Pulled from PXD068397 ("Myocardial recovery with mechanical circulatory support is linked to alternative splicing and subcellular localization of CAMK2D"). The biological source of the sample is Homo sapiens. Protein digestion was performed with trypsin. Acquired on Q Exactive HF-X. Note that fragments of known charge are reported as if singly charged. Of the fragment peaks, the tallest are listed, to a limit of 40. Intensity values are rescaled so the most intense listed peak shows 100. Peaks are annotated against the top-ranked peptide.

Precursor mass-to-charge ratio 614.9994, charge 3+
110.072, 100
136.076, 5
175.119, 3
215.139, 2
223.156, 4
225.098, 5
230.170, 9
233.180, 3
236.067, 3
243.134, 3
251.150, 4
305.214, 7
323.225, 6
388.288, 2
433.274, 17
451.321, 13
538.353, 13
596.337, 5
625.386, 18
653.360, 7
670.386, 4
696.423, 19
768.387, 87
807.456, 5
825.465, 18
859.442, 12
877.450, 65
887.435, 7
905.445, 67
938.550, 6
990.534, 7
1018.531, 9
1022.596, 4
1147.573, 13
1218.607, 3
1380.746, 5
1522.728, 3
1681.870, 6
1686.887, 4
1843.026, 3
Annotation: 451.321 (y1+); 538.353 (y2+); 625.386 (y3+); 696.423 (y4+); 825.465 (y5+); 938.550 (y6+); 433.274 (b1+); 596.337 (b2+); 653.360 (b3+); 768.387 (b4+); 905.445 (b5+); 1018.531 (b6+); 1147.573 (b7+); 1218.607 (b8+); 807.456 (y5-H2O+); 887.435 (b5-H2O+); 877.450 (a5+); 990.534 (a6+); 215.139 (internal-LE-CO); 223.156 (internal-HL-CO); 243.134 (internal-LE); 251.150 (internal-HL); 110.072 (immonium H); 136.076 (immonium Y); 305.214 (whole tag)
ID: (+304.21)-QYGDHLEASSK(+304.21) (confidence 99%)
PTMs: a TMTpro tag on the N-terminus and a TMTpro tag on K11 | Molecular formula: C68[13C]14H129N17[15N]4O26 | Calculated monoisotopic mass: 1841.9769 Da | Explained intensity: 88% | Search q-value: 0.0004 | Neutral mass: 1841.976 Da